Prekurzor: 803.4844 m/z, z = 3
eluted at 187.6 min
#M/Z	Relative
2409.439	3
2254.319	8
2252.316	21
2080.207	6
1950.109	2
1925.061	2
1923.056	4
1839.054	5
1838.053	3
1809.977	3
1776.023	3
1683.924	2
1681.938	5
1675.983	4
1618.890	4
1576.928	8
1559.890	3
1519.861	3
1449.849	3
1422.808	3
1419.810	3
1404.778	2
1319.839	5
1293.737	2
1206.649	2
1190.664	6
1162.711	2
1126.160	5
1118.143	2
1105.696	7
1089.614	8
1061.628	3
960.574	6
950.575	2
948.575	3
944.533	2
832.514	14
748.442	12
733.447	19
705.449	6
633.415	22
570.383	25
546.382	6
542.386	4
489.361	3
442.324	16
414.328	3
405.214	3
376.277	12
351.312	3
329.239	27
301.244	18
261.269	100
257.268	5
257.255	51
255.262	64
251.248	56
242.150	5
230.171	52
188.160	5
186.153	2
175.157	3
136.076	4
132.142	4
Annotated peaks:
  136.076 Imm-Y
  230.171 whole tag
  301.244 a1
  329.239 b1
  376.277 y1
  405.214 LQY internal
  414.328 a2
  442.324 b2
  489.361 y2
  542.386 a3
  546.382 y3
  570.383 b3
  633.415 y4
  705.449 a4
  733.447 b4
  748.442 y5
  832.514 b5
  960.574 b6
  1061.628 a7
  1089.614 b7
  1105.696 y6
  1190.664 b8
  1319.839 y8
  1576.928 y10
  1776.023 b11
  1839.054 y12
  1950.109 y13-NH3
  2080.207 y14
Matches:
  (tmt)-VLQYVQETLK(tmt)DSGIK(tmt) (almost certain)
PTMs: a TMT 6/10/11-plex tag on the N-terminus, a TMT 6/10/11-plex tag on K10 and a TMT 6/10/11-plex tag on K15
Molecular formula: C101[13C]12H189N22[15N]3O31
Calculated mass: 2407.4295 Da
Error: +0.8 ppm
Order not fixed by the main ion series: none

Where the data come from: Organism(s): Mytilus galloprovincialis. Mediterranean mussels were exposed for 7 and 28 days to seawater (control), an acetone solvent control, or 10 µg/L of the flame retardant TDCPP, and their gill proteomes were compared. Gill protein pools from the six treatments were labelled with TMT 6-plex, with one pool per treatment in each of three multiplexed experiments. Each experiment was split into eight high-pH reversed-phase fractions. Sample details: run type: fraction series; material: gills; mixed conditions: control, solvent control (acetone) and TDCPP 10 µg/L at 7 and 28 days; extract: high pH reversed-phase peptide fraction; fraction: fraction 7. Enzyme used for proteolysis: trypsin. Spectra from LTQ Orbitrap Elite.